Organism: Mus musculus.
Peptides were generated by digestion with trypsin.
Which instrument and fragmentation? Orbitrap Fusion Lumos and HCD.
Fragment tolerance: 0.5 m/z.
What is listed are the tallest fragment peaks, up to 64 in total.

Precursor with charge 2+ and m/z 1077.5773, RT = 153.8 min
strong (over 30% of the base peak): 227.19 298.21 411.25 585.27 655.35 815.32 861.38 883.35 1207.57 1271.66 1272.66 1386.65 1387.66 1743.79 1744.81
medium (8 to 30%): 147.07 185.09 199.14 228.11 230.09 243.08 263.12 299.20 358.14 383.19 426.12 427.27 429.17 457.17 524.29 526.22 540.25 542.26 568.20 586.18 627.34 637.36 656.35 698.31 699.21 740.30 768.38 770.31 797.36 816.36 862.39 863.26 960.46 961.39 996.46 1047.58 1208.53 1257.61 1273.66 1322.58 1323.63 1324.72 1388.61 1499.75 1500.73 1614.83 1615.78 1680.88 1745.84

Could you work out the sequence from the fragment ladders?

The precursor's neutral mass is 2153.140 Da, given m/z 1077.5773 and charge 2+.

y series (read from the C-terminus; start 19.018, water plus a proton):
y1 147.07: +128.05 = K/Q
y3 457.17: +310.10 = a gap (could be F + Y, or M(+15.99) + Y, in either order)
y4 585.27: +128.10 = K/Q
y5 698.31: +113.04 = L/I
y6 861.38: +163.07 = Y
y7 960.46: +99.08 = V
y ion 1271.66: +311.20 = an unassigned stretch
y ion 1386.65: +114.99 = D
y ion 1499.75: +113.10 = L/I
y ion 1614.83: +115.08 = D
y ion 1743.79: +128.96 = E
Delta mass, final y ion to intact peptide (MH+): 410.36 = an unassigned stretch

b series, N-terminal end first, starting from the mass of a proton (1.007):
b2 227.19: +226.18 = a gap (could be E + P, or L/I + L/I, in either order)
b3 298.21: +71.02 = A
b4 411.25: +113.04 = L/I
b5 540.25: +129.00 = E
b6 655.35: +115.10 = D
b7 768.38: +113.03 = L/I
b8 883.35: +114.97 = D

Partial sequence: <226.18>ALEDLD<311.20>VYL(K/Q)<310.10>(K/Q). Each L may be isoleucine.

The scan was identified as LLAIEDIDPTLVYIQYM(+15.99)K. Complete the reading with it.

The gap of 226.18 is LL, calculated 226.168.
The gap of 311.20 is PTL, calculated 311.185.
The gap of 310.10 is YM(+15.99), calculated 310.099.
Its calculated mass is 2153.133 Da, and the precursor gives 2153.140.

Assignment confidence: near certain, 99%
Peak assignments: 147.07 -> y1, 199.14 -> a2, 227.19 -> b2, 298.21 -> b3, 383.19 -> a4, 411.25 -> b4, 457.17 -> y3, 540.25 -> b5, 568.20 -> y4-NH3, 585.27 -> y4, 586.18 -> y4 M+1, 627.34 -> a6, 637.36 -> b6-H2O, 655.35 -> b6, 656.35 -> b6 M+1, 698.31 -> y5, 699.21 -> y5 M+1, 768.38 -> b7, 861.38 -> y6, 862.39 -> y6 M+1, 883.35 -> b8, 960.46 -> y7, 961.39 -> y7 M+1, 1271.66 -> y10, 1272.66 -> y10 M+1, 1386.65 -> y11, 1387.66 -> y11 M+1, 1499.75 -> y12, 1500.73 -> y12 M+1, 1614.83 -> y13, 1615.78 -> y13 M+1, 1680.88 -> b15-NH3, 1743.79 -> y14, 1744.81 -> y14 M+1